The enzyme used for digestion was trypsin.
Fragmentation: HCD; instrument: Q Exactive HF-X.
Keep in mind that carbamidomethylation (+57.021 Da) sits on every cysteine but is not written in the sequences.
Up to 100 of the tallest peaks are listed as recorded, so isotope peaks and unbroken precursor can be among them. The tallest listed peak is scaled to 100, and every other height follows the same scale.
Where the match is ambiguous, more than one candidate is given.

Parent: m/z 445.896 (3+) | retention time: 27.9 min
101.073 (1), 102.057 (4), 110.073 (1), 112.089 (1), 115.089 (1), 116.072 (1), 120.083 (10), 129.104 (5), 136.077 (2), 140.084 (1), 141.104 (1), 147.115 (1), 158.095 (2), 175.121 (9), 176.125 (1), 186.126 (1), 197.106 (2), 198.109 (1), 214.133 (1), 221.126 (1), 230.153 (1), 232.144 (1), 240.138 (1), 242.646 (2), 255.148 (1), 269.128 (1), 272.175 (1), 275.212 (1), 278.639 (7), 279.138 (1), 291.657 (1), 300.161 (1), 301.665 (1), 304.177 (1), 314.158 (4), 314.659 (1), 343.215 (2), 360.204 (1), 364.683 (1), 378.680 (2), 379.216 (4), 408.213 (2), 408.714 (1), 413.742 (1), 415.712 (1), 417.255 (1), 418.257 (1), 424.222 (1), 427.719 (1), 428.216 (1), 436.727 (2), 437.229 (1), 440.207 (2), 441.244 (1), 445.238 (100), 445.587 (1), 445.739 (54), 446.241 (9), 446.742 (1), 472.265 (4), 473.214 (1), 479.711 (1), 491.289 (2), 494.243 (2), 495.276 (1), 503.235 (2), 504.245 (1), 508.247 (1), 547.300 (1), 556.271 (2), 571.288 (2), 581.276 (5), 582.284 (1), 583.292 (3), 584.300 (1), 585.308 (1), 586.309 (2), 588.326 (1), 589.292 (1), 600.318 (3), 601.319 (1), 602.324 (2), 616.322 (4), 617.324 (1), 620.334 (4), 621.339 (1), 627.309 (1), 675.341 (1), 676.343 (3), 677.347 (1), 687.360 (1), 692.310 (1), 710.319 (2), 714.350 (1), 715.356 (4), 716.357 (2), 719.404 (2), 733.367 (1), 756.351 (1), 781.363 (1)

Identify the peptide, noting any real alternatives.
TKEETFQEAPR
Conf.: very high

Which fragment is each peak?
120.083 Imm-F | 175.121 y1 | 102.057 Imm-E | 600.318 y5 | 583.292 y5-NH3 | 343.215 y3 | 158.095 y1-NH3 | 176.125 y1 isotope | 272.175 y2 | 112.089 Imm-R-NH3 | 589.292 b5 | 101.073 Imm-Q | 291.657 y5-H2O++ | 255.148 y2-NH3 | 584.300 y5-NH3 isotope | 230.153 b2 | 601.319 y5 isotope
Probable co-eluting peptide: FRHDAESDFGR [z=3] - 232.144 y2 | 379.216 y3 | 441.244 b3 | 494.243 y4 | 556.271 b4 | 581.276 y5 | 627.309 b5 | 710.319 y6 | 756.351 b6 | 781.363 y7